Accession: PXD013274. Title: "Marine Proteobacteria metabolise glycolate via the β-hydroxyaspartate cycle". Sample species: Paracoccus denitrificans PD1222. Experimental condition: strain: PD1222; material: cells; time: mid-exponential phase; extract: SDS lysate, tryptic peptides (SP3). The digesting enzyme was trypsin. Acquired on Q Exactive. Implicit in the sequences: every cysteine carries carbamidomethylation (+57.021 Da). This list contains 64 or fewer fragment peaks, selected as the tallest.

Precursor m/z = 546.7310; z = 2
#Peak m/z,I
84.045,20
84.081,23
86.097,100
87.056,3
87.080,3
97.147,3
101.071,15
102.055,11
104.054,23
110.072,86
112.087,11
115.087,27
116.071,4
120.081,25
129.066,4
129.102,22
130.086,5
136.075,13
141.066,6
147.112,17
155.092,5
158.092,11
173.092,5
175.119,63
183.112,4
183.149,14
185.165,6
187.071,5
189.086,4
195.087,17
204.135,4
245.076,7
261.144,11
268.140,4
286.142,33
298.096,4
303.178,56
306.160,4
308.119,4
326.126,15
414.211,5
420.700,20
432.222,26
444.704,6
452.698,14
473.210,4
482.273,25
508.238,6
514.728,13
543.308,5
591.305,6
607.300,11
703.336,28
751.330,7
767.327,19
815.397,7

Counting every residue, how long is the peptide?
Residues: 8.

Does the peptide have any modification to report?
Yes, the peptide carries oxidation on M7.

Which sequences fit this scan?
#1 MGHCVWM(+15.99)R [good]

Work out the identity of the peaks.
- 175.119: y1
- 508.238: y3
- 607.300: y4
- 767.327: y5
- 452.698: y6^2+
- 326.126: b3
- 158.092: y1-17
- 703.336: y5-64
- 420.700: y6-64^2+
- 308.119: b3-18
- 514.728: parent-64^2+
- 104.054: imm M
- 110.072: imm H
- 112.087: imm R-17

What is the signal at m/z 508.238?
What appears at m/z 508.238 is y3, namely the last 3 residues (WMR), charge 1+.

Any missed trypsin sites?
Missed cleavages: none.

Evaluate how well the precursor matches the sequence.
That is an error of +1.0 ppm, since the calculated m/z is 546.7304.